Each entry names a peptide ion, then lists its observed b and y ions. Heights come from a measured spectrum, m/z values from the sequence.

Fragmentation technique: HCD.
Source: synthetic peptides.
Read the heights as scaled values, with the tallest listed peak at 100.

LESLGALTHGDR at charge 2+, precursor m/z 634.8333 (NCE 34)
	826.42	100 [y8]
	1026.53	70 [y10]
	243.13	43 [b2]
	330.17	33 [b3]
	175.12	31 [y1]
	698.36	31 [y6]
	585.27	28 [y5]
	939.50	24 [y9]
	769.40	22 [y7]
	513.77	18 [y10(2+)]
	484.23	17 [y4]
	413.71	17 [y8(2+)]
	571.31	12 [b6]
	347.17	12 [y3]
	1155.58	10 [y11]
	470.25	9 [y9(2+)]
	578.29	7 [y11(2+)]
	290.15	2 [y2]

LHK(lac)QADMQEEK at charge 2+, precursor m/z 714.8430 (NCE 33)
	251.15	100 [b2]
	1178.54	86 [y9]
	658.30	61 [y10(2+)]
	451.27	49 [b3]
	978.42	30 [y8]
	850.36	29 [y7]
	664.30	22 [y5]
	147.11	17 [y1]
	276.16	16 [y2]
	779.32	14 [y6]
	765.39	13 [b6]
	896.43	10 [b7]
	405.20	9 [y3]
	1024.49	7 [b8]
	533.26	7 [y4]
	579.32	7 [b4]
	1153.53	6 [b9]
	589.77	4 [y9(2+)]
	650.36	3 [b5]
	448.72	3 [b7(2+)]
	383.20	3 [b6(2+)]

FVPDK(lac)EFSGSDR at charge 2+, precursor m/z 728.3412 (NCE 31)
	605.27	100 [y10(2+)]
	1209.54	51 [y10]
	668.30	28 [y6]
	997.46	26 [y8]
	797.34	22 [y7]
	1112.49	18 [y9]
	521.23	16 [y5]
	175.12	15 [y1]
	434.20	8 [y4]
	247.14	8 [b2]
	499.23	3 [y8(2+)]
	377.18	2 [y3]
	556.75	2 [y9(2+)]
	290.15	1 [y2]
	935.45	1 [b7]
	459.22	1 [b4]

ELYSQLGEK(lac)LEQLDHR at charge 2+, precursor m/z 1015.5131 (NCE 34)
	312.18	100 [y2]
	1296.65	55 [y10]
	175.12	51 [y1]
	243.13	24 [b2]
	797.39	24 [y6]
	910.47	20 [y7]
	1110.59	17 [y8]
	1409.74	14 [y11]
	668.35	12 [y5]
	1239.63	11 [y9]
	406.20	10 [b3]
	427.20	9 [y3]

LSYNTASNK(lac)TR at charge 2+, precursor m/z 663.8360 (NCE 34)
	748.39	100 [y6]
	677.36	97 [y5]
	963.49	94 [y8]
	849.44	88 [y7]
	1126.55	37 [y9]
	1213.58	29 [y10]
	590.33	20 [y4]
	201.12	19 [b2]
	175.12	14 [y1]
	276.17	14 [y2]
	476.28	10 [y3]
	579.28	2 [b5]
	478.23	2 [b4]
	364.19	1 [b3]
	563.78	1 [y9(2+)]

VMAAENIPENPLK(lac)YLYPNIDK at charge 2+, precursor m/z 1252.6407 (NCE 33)
	586.32	100 [y5]
	749.38	38 [y6]
	302.15	24 [b3]
	729.36	24 [b7]
	1025.53	23 [y8]
	231.12	22 [b2]
	616.28	20 [b6]
	1775.92	19 [y14]
	862.47	16 [y7]
	1435.78	12 [y11]
	262.14	10 [y2]
	375.22	9 [y3]
	502.23	8 [b5]
	373.19	8 [b4]
	1225.65	8 [y9]
	489.27	6 [y4]
	147.11	5 [y1]
	1549.83	3 [y12]
	1069.50	2 [b10]
	1678.87	1 [y13]
	1338.73	1 [y10]